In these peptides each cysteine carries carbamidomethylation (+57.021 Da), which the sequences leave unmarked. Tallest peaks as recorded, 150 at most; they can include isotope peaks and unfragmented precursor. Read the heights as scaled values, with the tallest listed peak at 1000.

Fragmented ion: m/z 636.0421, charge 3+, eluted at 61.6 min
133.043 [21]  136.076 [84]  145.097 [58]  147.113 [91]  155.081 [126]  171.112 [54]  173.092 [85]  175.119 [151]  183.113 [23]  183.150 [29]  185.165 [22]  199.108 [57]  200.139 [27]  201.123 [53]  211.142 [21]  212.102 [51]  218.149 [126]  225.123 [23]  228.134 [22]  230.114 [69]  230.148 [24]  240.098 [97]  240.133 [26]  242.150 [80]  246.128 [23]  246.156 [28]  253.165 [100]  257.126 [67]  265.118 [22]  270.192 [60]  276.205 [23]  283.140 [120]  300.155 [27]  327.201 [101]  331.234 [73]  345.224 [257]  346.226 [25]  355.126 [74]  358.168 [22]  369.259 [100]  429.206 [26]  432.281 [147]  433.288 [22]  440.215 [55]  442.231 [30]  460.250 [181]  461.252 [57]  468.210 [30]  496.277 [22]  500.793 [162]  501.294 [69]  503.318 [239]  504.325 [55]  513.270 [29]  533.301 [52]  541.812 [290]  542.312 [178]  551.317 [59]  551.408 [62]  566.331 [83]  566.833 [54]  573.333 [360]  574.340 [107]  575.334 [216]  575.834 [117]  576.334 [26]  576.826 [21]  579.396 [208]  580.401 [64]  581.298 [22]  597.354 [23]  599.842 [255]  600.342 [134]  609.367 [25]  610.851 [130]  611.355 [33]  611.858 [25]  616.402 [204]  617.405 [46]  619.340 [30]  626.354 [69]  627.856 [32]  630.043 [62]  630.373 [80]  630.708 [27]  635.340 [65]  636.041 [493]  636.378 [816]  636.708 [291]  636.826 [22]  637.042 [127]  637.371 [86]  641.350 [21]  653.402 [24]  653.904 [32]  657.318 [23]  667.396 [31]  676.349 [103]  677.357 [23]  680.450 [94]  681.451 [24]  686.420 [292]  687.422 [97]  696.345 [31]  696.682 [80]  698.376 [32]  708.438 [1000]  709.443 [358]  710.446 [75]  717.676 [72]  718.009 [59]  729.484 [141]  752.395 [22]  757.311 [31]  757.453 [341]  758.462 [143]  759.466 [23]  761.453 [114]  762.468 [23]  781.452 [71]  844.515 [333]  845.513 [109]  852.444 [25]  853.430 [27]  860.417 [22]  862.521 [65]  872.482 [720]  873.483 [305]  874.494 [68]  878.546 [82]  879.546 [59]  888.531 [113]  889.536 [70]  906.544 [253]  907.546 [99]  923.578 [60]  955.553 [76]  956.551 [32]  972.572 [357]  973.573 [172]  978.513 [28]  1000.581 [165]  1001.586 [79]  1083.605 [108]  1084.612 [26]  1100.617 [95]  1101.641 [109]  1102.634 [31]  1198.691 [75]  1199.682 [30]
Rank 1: IRVPIEPTKDALLDVAR (confident, 99%)
Molecular formula: C85H148N24O25; Theoretical neutral mass: 1905.1047 Da; Precursor error: -0.1 ppm; Bond coverage: 14 of 16; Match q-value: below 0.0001; Source protein: T-complex protein 1 subunit zeta (100116924, A0A7M7G7V0); Residues: 137-153; Taxon: Nasonia vitripennis
Explained peaks:
| m/z | ion |
|---|---|
| 171.112 | int. VA |
| 175.119 | y(1)+ |
| 183.150 | int. PI-CO |
| 199.108 | int. PT |
| 211.142 | int. PI |
| 230.148 | int. TK |
| 246.156 | y(2)+ |
| 253.165 | b(2)-NH3+ |
| 270.192 | b(2)+ |
| 300.155 | int. DAL |
| 327.201 | int. PTK |
| 345.224 | y(3)+ |
| 346.226 | y(3)+ M+1 |
| 369.259 | b(3)+ |
| 442.231 | int. PTKD |
| 460.250 | y(4)+ |
| 461.252 | y(4)+ M+1 |
| 500.793 | y(9)++ |
| 501.294 | y(9)++ M+1 |
| 513.270 | int. PTKDA |
| 551.317 | y(10)++ |
| 566.331 | b(10)-H2O++ |
| 566.833 | b(10)-H2O++ M+1 |
| 573.333 | y(5)+ |
| 574.340 | y(5)+ M+1 |
| 575.334 | b(10)++ |
| 575.834 | b(10)++ M+1 |
| 576.334 | b(10)++ M+2 |
| 579.396 | b(5)+ |
| 580.401 | b(5)+ M+1 |
| 599.842 | y(11)++ |
| 600.342 | y(11)++ M+1 |
| 610.851 | b(11)++ |
| 611.355 | b(11)++ M+1 |
| 611.858 | b(11)++ M+2 |
| 626.354 | int. PTKDAL |
| 630.043 | p-H2O+++ |
| 630.373 | p-NH3+++ |
| 630.708 | p-NH3+++ M+1 |
| 636.041 | p+++ |
| 636.378 | p+++ M+1 |
| 636.708 | p+++ M+2 |
| 637.042 | p+++ M+3 |
| 667.396 | b(12)++ |
| 680.450 | a(6)+ |
| 681.451 | a(6)+ M+1 |
| 686.420 | y(6)+ |
| 687.422 | y(6)+ M+1 |
| 708.438 | b(6)+ |
| 709.443 | b(6)+ M+1 |
| 710.446 | b(6)+ M+2 |
| 757.453 | y(7)+ |
| 758.462 | y(7)+ M+1 |
| 759.466 | y(7)+ M+2 |
| 781.452 | b(14)++ |
| 872.482 | y(8)+ |
| 873.483 | y(8)+ M+1 |
| 874.494 | y(8)+ M+2 |
| 878.546 | a(8)+ |
| 879.546 | a(8)+ M+1 |
| 888.531 | b(8)-H2O+ |
| 889.536 | b(8)-H2O+ M+1 |
| 906.544 | b(8)+ |
| 907.546 | b(8)+ M+1 |
| 1000.581 | y(9)+ |
| 1001.586 | y(9)+ M+1 |
| 1083.605 | y(10)-H2O+ |
| 1084.612 | y(10)-H2O+ M+1 |
| 1198.691 | y(11)+ |
Probable co-eluting peptide: ATQQDLLATIAK, charge 2, m/z 636.86; its peaks: y(1)+ 147.113, b(2)+ 173.092, y(2)+ 218.149, y(3)+ 331.234, b(4)+ 429.206, y(4)+ 432.281, y(5)+ 503.318, y(6)+ 616.402, b(6)+ 657.318, y(7)+ 729.484, y(8)+ 844.515, y(9)+ 972.572

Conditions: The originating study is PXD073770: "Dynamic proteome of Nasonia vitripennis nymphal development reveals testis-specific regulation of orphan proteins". The sample was obtained from Nasonia vitripennis. The proteins had been digested by trypsin. Measured on Q Exactive HF.